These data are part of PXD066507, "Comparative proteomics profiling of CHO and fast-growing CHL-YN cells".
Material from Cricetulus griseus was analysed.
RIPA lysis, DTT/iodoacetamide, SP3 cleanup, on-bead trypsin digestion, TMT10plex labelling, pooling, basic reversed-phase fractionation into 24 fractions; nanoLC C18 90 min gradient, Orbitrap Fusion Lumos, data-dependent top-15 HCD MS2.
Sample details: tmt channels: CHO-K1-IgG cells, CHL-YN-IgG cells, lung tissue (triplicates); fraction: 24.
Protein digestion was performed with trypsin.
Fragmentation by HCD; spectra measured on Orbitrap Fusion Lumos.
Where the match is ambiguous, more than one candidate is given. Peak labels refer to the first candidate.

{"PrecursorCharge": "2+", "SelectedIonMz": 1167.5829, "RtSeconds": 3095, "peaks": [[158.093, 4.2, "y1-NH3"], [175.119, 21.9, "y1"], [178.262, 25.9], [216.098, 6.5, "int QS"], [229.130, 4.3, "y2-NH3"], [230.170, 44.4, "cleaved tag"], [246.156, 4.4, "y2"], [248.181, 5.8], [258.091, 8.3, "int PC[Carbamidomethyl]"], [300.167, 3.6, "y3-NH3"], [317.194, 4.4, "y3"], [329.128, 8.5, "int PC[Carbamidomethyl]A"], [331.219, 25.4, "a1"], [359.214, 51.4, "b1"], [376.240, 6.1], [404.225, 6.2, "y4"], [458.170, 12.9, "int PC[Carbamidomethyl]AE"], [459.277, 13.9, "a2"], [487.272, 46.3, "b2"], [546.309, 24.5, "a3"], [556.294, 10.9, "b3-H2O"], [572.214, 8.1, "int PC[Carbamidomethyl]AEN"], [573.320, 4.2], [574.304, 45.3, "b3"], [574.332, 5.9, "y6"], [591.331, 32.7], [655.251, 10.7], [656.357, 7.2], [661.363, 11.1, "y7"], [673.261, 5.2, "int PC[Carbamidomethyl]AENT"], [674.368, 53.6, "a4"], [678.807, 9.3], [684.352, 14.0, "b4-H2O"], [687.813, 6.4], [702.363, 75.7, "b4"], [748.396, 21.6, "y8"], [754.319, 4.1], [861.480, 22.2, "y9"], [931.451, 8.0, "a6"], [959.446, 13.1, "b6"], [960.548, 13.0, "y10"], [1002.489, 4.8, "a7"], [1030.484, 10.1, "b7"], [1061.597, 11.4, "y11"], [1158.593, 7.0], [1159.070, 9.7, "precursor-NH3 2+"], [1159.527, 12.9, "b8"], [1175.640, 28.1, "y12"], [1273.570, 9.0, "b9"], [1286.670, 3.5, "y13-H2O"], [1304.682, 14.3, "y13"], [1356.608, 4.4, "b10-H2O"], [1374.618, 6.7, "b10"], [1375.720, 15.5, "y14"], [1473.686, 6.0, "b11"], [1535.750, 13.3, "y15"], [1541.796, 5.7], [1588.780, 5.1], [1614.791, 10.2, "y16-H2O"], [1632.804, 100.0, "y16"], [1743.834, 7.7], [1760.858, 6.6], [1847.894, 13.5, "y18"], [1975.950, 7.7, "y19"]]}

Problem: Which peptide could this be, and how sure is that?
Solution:
#1 [TMT6plex]-EQSQPC[Carbamidomethyl]AENTVLSSGLSAAR (firm)

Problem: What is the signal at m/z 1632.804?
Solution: The ion observed at m/z 1632.804 is y16. It represents the last 16 residues (PCAENTVLSSGLSAAR), charge 1+.